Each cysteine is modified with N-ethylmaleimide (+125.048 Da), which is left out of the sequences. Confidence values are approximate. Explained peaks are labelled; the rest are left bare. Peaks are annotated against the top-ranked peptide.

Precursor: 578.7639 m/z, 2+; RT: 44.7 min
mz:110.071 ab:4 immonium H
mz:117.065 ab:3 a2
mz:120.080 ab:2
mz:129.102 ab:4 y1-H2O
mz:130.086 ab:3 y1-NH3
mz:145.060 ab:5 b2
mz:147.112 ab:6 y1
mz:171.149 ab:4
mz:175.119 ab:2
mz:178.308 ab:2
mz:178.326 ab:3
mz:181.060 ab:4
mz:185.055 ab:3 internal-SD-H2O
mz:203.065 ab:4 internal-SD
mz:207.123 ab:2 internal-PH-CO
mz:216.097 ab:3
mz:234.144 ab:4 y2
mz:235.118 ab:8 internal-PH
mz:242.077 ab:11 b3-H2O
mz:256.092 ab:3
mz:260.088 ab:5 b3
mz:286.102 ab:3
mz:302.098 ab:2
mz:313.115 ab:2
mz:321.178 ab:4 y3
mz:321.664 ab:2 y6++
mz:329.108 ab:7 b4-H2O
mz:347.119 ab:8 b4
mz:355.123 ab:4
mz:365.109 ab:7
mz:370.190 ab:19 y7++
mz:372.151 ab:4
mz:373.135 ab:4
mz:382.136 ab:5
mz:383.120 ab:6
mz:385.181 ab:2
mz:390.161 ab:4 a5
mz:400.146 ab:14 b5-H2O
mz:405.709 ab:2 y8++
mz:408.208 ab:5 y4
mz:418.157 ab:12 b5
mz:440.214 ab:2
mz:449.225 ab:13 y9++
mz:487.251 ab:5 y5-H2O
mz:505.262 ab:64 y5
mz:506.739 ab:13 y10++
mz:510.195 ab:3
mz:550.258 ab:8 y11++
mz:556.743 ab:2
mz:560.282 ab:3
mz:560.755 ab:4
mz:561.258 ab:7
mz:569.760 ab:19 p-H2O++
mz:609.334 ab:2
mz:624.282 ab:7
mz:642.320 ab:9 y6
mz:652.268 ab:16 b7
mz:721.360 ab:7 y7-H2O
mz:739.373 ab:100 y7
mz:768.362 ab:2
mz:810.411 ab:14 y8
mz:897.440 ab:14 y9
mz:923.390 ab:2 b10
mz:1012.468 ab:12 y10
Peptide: GSDSAPHPSSSK (confident, 99%)
Formula: C46H73N15O20 | Cleavages seen: 11 of 11 | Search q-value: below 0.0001 | Neutral mass: 1155.513 Da | Peptide ends: one end was not made by the enzyme

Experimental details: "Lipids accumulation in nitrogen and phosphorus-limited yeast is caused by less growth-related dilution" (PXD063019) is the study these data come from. Species in the dataset: Yarrowia lipolytica and Rhodotorula toruloides. Proteolysis was carried out with trypsin. The method of fragmentation was HCD.